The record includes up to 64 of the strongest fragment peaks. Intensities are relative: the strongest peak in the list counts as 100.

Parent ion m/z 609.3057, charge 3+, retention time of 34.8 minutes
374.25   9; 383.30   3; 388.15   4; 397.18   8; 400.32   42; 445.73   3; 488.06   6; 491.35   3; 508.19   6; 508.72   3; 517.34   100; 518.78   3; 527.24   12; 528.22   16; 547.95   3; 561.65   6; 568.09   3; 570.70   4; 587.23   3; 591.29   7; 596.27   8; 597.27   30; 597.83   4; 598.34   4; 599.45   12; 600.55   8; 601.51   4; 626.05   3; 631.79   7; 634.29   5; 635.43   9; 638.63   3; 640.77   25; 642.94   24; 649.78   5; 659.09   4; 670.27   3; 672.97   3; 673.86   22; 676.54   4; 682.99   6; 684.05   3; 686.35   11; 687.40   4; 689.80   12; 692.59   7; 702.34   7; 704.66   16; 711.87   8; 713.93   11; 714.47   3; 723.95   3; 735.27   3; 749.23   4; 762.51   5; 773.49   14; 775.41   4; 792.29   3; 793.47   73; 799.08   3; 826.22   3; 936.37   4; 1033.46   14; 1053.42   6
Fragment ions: y9^2 at 517.34 | b5 at 793.47 | y3 at 400.32 | y4 at 528.22 | y7 at 773.49 | y9 at 1033.46 | b7^2 at 527.24 | y5 at 599.45 | y6 at 686.35 | b11^2 at 713.93 | b3 at 635.43 | y6 13C at 687.40 | y3-17 at 383.30
Proposed peptide: [TMTpro]-QSDGTPYSSAQPQR
Match confidence: near certain
Modified residues: a TMTpro tag on the N-terminus | Error: +1.4 ppm | Explained intensity: 49% | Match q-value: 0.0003 | From protein: G protein-regulated inducer of neurite outgrowth 1 (Gprin1, Q3UNH4) | Location: 648-661 | Neutral mass: 1824.895 Da | Order not fixed by the main ion series: Q1-D3, G4-T5, P6-Y7, P12-R14

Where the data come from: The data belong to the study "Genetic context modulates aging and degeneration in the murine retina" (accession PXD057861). The analysed material came from Mus musculus. Protease for the digest: trypsin. Which instrument and fragmentation? Orbitrap Eclipse and CID. Expect fragment mass errors of up to 0.5 m/z.